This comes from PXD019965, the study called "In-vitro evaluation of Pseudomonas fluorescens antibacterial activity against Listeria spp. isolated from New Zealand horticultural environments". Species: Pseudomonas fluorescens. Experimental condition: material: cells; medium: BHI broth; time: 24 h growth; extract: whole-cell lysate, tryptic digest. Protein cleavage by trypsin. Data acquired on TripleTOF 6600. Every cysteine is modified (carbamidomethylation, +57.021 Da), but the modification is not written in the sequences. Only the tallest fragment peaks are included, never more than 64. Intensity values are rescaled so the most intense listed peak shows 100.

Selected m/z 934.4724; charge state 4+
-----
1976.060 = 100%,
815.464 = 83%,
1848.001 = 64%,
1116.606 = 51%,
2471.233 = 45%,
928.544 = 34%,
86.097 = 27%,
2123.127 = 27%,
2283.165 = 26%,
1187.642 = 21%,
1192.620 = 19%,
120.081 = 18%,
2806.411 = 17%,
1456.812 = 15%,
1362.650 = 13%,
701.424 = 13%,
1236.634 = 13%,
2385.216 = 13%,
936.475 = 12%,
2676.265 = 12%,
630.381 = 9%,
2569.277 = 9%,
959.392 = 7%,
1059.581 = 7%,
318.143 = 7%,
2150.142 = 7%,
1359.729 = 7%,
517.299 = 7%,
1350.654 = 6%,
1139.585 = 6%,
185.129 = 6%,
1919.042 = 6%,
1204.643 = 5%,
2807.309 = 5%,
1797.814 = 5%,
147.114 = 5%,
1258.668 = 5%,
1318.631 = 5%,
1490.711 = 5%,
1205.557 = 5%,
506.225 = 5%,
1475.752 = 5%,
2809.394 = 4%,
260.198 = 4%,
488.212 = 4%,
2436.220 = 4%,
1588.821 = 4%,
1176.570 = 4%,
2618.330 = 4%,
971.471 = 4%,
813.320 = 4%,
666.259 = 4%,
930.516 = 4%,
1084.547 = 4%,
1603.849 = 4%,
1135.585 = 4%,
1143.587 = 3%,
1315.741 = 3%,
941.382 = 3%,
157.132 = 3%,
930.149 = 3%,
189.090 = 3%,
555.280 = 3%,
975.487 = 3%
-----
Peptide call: ALIEQCDIPVFH[+15.9949]DDQHGTAIVTAAGMINALEIAGK - 70%; ALIEQCDIPVFHDDQH[+15.9949]GTAIVTAAGMINALEIAGK - 15%; none of these - 15%
Localization is not certain.
Precursor neutral mass: 3733.860 Da
Ion assignments under the best match: {"86.097": "L/I immonium", "120.081": "F immonium", "147.114": "y1", "157.132": "a2", "185.129": "b2", "517.299": "y5", "630.381": "y6", "701.424": "y7", "815.464": "y8", "928.544": "y9", "1059.581": "y10", "1116.606": "y11", "1139.585": "b10", "1187.642": "y12", "1258.668": "y13", "1359.729": "y14", "1797.814": "b15", "2676.265": "b25", "2807.309": "b26"}